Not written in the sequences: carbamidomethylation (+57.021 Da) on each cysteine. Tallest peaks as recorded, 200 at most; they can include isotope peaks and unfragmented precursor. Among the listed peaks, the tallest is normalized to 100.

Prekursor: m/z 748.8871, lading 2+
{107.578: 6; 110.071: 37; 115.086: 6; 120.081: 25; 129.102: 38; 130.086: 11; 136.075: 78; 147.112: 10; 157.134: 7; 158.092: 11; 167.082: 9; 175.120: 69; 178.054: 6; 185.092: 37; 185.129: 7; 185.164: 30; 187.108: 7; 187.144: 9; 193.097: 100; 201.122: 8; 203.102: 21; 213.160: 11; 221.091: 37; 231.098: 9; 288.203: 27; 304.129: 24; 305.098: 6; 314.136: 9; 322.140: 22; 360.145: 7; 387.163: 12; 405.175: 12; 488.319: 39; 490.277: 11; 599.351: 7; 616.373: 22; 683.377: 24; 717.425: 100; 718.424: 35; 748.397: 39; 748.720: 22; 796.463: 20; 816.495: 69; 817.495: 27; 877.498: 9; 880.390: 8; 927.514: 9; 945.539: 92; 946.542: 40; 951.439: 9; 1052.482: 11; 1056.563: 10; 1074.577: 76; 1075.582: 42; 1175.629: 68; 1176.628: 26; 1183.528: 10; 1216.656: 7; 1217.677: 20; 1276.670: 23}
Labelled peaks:
y1	175.12
y2	288.20
y4	488.32
y5	616.37
y6	717.43
y7	816.50
y8	945.54
y9	1074.58
y10	1175.63
y11	1276.67
b2	221.09
b3	322.14
y1-NH3	158.09
y5-NH3	599.35
y9-H2O	1056.56
b3-H2O	304.13
b4-H2O	405.18
a2	193.10
int. TT-H2O	185.09
int. VT	201.12
int. TT	203.10
int. TE	231.10
immonium Y	136.08
y6 isotope	718.42
y7 isotope	817.50
y8 isotope	946.54
y9 isotope	1075.58
y10 isotope	1176.63
Putative peptide: GYTTEEVTQSILR (high)
Modifications: none
From protein: Phosphoribulokinase (SAMN04488557_3093, A0A1I7NRI1)
Residues: 174-186
Order taken from the database: G1-Y2, S10-I11

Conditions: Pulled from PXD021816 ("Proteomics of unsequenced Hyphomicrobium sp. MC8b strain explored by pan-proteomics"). Sample origin: Hyphomicrobium sp. MC8b. Recorded for this sample: strain: MC8b; material: cells; medium: mineral minimal medium; time: exponential phase; genome: PRJEB40967. The enzyme used for digestion was trypsin. The mass spectrometer was Q Exactive HF.